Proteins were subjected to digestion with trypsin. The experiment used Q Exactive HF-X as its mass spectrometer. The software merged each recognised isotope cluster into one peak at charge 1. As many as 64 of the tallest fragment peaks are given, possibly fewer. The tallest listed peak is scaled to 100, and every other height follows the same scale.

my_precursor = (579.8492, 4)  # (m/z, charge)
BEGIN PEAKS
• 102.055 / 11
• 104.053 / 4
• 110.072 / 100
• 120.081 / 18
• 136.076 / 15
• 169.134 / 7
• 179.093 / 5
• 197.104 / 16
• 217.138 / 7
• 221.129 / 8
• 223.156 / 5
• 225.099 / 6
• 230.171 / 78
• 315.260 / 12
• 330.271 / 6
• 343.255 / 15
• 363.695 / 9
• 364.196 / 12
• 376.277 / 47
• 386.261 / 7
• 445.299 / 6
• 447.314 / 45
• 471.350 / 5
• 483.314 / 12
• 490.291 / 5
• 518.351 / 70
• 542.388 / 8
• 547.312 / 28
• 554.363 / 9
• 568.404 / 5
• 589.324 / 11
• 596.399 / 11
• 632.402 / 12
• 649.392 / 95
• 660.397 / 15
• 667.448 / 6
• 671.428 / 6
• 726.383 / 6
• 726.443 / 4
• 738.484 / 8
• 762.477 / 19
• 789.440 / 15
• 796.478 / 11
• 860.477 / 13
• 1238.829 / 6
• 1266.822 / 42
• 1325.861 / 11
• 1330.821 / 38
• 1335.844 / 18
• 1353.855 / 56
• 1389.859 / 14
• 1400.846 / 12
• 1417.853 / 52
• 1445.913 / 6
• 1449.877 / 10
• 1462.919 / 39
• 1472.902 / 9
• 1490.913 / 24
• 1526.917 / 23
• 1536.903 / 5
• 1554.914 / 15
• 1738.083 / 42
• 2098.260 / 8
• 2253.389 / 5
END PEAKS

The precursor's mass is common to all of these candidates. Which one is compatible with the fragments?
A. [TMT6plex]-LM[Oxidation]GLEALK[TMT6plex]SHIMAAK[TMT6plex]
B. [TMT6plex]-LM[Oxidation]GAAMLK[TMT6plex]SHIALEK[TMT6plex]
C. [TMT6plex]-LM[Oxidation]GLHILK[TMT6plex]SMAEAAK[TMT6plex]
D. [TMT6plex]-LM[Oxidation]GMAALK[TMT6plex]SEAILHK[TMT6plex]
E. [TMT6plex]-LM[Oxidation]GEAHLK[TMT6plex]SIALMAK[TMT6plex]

A
b and y ions matched: 14 for A, 4 for B, 7 for C, 5 for D and 7 for E.

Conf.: confident, 99%
Peak labels: y1 at 376.28, y2 at 447.31, y3 at 518.35, y4 at 649.39, y5 at 762.48, b1 at 343.26, b2 at 490.29, b3 at 547.31, b4 at 660.40, b5 at 789.44, b6 at 860.48, b8 at 1330.82, b9 at 1417.85, b10 at 1554.91, b3-64 at 483.31, b4-64 at 596.40, b6-64 at 796.48, b8-64 at 1266.82, b9-64 at 1353.86, b10-64 at 1490.91, b10-18 at 1536.90, a1 at 315.26, a4 at 632.40, a9 at 1389.86, a10 at 1526.92, int(SH-28) at 197.10, int(SH) at 225.10, int(K[TMT6plex]S) at 445.30, int(LK[TMT6plex]) at 471.35, int(ALK[TMT6plex]) at 542.39, int(EALK[TMT6plex]) at 671.43, imm E at 102.06, imm M at 104.05, imm H at 110.07, cleaved tag at 230.17